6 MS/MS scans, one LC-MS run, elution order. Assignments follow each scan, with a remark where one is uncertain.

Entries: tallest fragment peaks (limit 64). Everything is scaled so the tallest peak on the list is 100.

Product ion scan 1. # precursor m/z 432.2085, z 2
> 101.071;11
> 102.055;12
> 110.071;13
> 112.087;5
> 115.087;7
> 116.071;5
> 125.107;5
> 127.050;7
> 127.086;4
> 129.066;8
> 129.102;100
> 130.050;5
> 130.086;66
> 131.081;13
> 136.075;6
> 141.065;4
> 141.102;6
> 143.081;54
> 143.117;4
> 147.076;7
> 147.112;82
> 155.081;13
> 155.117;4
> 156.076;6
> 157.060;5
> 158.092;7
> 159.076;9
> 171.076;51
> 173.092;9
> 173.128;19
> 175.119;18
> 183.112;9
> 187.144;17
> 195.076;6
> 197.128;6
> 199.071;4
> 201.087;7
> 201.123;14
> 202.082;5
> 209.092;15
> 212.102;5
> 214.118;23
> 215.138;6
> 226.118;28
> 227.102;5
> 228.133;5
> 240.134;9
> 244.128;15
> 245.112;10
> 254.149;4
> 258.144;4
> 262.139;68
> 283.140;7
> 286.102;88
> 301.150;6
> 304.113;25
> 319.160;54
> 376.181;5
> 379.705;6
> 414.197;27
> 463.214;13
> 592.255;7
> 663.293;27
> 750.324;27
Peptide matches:
1) LSAESNDK (99%)
Modified residues: none; Calculated monoisotopic mass: 862.4032 Da; Precursor mass error: -0.9 ppm; Share of listed intensity explained: 43%; Cleavages seen: 7 of 7; Organism: Brugia malayi
Ion assignments: 147.112 = y1; 262.139 = y2; 376.181 = y3; 463.214 = y4; 592.255 = y5; 663.293 = y6; 750.324 = y7; 201.123 = b2; 129.102 = y1-H2O; 130.086 = y1-NH3; 244.128 = y2-H2O; 245.112 = y2-NH3; 183.112 = b2-H2O; 254.149 = b3-H2O; 173.128 = a2; 102.055 = immonium E

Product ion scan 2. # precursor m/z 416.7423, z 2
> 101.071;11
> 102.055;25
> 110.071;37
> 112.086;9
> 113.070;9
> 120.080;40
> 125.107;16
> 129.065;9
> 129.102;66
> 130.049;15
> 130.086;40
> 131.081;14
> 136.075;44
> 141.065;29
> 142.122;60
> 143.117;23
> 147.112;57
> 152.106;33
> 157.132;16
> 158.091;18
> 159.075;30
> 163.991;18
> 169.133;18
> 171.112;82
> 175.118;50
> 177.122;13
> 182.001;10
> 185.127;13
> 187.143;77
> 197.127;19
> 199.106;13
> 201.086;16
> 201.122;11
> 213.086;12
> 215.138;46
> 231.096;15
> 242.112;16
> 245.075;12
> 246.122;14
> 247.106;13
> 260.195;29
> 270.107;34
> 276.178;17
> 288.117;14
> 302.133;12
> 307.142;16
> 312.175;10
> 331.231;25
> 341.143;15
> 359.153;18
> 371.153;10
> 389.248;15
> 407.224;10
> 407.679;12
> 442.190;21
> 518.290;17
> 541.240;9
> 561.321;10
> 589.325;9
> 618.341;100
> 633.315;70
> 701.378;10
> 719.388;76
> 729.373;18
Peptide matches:
1) LTGTEALK (95%)
Modified residues: none; Calculated monoisotopic mass: 831.4702 Da; Precursor mass error: -0.2 ppm; Share of listed intensity explained: 40%; Cleavages seen: 6 of 7; Organism: Brugia malayi
Ion assignments: 147.112 = y1; 260.195 = y2; 331.231 = y3; 561.321 = y5; 618.341 = y6; 719.388 = y7; 215.138 = b2; 129.102 = y1-H2O; 130.086 = y1-NH3; 701.378 = y7-H2O; 197.127 = b2-H2O; 187.143 = a2; 270.107 = internal GTE-H2O; 288.117 = internal GTE; 302.133 = internal TEA; 359.153 = internal GTEA; 102.055 = immonium E

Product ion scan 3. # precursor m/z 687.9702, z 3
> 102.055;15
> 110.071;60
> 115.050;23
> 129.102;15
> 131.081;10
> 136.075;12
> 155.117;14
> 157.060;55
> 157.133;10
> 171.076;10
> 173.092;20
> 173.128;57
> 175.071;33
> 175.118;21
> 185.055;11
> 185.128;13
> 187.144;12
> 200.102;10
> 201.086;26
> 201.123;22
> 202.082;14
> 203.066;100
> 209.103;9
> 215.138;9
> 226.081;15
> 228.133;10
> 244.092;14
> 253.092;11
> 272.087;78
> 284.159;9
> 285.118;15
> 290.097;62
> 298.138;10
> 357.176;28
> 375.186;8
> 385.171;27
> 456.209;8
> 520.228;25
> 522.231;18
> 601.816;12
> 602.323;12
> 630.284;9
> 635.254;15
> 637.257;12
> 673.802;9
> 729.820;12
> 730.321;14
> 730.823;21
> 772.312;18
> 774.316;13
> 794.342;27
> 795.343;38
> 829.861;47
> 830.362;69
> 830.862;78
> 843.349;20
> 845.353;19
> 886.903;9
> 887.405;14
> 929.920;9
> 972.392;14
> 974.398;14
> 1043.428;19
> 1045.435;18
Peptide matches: no reliable match

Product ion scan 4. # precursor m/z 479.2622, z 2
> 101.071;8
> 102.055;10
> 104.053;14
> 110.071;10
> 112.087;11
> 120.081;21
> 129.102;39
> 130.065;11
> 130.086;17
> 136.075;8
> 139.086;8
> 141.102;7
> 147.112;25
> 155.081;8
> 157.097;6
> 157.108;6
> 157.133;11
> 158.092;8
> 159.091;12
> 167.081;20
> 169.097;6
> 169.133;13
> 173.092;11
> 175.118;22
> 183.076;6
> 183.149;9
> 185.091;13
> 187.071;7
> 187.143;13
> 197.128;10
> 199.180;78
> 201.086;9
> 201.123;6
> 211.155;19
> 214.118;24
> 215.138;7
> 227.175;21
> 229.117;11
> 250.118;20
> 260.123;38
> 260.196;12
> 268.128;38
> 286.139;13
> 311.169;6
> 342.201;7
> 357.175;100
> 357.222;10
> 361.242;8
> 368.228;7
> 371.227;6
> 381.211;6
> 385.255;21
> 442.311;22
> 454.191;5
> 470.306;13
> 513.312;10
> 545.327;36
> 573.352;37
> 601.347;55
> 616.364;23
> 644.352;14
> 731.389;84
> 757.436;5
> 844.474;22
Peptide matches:
1) EALMQPIR (90%)
Modified residues: none; Calculated monoisotopic mass: 956.5113 Da; Precursor mass error: -1.6 ppm; Share of listed intensity explained: 14%; Cleavages seen: 5 of 7; Organism: Brugia malayi
Ion assignments: 175.118 = y1; 385.255 = y3; 513.312 = y4; 644.352 = y5; 757.436 = y6; 201.086 = b2; 157.108 = y1-H2O; 158.092 = y1-NH3; 368.228 = y3-NH3; 183.076 = b2-H2O; 102.055 = a1; 173.092 = a2; 101.071 = immonium Q; 104.053 = immonium M; 112.087 = immonium R-NH3
Another precursor seems to contribute: ILDAPSTIK, 2+, precursor 479.28. Ions: 147.112 = y1; 227.175 = b2; 260.196 = y2; 342.201 = b3; 361.242 = y3; 545.327 = y5; 616.364 = y6; 731.389 = y7; 844.474 = y8

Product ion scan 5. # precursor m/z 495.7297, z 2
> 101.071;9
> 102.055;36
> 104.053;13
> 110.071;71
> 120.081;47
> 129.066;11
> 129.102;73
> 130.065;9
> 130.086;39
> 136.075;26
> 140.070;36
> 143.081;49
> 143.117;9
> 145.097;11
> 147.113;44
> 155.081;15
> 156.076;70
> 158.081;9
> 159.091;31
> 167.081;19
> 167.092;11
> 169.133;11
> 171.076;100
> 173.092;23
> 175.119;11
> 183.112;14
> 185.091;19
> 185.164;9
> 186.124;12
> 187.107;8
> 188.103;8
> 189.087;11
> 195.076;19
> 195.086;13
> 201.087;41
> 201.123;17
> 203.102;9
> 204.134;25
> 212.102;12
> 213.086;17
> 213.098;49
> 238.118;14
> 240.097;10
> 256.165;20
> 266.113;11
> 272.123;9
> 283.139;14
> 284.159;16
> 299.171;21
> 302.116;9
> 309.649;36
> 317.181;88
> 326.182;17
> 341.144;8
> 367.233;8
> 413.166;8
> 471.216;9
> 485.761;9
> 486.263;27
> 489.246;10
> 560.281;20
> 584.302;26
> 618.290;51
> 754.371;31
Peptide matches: unknown

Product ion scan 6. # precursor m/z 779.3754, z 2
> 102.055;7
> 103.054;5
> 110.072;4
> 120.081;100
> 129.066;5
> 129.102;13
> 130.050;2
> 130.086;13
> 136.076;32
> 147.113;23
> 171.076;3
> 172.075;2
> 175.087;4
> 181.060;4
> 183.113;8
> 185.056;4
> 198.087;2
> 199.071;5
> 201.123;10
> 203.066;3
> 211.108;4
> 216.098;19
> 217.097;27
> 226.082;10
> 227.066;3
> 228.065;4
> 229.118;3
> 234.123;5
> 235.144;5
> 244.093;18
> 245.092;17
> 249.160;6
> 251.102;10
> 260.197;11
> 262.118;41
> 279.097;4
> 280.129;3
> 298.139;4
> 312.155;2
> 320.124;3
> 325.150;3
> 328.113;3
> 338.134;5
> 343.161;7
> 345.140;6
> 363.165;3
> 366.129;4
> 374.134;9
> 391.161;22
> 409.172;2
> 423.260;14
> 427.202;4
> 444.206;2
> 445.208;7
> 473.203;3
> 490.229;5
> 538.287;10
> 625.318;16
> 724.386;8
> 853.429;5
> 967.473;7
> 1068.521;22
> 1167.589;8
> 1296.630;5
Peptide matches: not identified

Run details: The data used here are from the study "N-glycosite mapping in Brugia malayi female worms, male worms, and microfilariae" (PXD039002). Sample species: Brugia malayi. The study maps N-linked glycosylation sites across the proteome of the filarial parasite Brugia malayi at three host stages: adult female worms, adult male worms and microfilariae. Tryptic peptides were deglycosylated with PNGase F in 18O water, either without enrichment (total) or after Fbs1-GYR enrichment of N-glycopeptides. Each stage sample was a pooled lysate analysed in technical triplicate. Sample details: material: microfilariae; time: microfilariae; treatment: PNGase F deglycosylation in 18O water; extract: total tryptic peptides (no enrichment). Peptides were produced with trypsin as the protease. Precursors were fragmented using HCD; instrument: Q Exactive.